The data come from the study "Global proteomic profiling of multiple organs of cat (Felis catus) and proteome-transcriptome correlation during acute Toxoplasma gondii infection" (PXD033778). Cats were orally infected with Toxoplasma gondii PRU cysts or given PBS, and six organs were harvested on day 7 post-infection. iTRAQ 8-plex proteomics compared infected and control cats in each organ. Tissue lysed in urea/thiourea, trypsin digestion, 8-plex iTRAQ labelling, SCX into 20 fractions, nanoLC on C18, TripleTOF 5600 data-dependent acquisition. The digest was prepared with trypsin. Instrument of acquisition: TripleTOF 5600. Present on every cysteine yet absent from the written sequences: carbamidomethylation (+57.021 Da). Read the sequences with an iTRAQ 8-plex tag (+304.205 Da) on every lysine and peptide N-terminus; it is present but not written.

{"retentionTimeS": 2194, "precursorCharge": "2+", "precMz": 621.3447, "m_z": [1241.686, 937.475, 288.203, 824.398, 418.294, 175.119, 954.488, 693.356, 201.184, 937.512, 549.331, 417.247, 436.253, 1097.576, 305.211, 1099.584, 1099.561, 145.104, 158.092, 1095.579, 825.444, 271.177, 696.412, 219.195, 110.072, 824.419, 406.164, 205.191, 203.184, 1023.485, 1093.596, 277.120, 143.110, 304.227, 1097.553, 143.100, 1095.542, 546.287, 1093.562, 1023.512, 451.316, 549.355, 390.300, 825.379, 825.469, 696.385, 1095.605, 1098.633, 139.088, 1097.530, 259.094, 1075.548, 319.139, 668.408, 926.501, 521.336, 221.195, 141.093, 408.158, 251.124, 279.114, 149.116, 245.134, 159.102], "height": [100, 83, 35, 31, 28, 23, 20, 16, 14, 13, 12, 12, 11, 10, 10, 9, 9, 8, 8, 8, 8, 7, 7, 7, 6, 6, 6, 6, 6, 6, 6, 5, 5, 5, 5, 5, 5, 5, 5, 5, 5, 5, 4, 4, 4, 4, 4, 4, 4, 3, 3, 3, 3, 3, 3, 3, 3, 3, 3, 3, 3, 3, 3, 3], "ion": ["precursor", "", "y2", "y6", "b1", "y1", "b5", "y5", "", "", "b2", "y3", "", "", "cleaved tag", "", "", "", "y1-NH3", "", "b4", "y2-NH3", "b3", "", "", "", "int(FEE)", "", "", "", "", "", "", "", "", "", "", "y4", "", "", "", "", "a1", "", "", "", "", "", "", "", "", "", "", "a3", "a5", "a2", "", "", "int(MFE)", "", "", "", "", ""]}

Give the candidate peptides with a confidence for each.
LMFEELR
Certainty: very strong, 99%

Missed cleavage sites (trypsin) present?
No, none.

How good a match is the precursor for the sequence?
The m/z calculates to 621.3469, so the error is -3.5 ppm.

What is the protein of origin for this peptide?
RNA-splicing ligase RtcB homolog (RTCB, A0ABI7ZBM5), residues 45 to 51.

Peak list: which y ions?
y1, y2, y3, y4, y5 and y6.